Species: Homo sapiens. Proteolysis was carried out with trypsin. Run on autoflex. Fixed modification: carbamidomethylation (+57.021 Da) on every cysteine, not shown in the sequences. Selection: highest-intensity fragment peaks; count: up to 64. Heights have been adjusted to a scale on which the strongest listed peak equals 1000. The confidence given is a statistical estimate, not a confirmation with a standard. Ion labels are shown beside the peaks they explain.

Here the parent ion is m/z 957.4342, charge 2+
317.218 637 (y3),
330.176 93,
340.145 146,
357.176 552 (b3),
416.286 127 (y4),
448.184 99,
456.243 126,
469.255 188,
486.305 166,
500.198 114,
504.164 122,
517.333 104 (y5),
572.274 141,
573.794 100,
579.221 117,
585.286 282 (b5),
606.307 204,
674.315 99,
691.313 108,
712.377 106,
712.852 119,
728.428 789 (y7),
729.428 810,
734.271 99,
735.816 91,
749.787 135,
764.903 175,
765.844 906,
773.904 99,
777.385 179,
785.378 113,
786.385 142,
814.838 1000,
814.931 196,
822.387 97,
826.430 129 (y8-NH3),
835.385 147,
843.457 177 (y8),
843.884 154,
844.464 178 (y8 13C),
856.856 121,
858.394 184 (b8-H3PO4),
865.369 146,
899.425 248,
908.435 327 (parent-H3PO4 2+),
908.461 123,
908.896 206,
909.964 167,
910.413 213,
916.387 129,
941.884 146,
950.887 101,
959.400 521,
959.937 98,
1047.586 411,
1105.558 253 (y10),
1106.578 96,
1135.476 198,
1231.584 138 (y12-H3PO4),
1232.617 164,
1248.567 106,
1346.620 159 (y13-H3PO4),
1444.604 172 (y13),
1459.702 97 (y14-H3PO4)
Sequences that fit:
* LDQLDGS(+79.97)FDDPNTVVAK [0.99]
Modified residues: phosphorylation on S7 | Molecular formula: C79H125N20O33P | Calculated mass: 1912.8456 Da | Backbone bonds with an ion: 9 of 16 | Taxon: Homo sapiens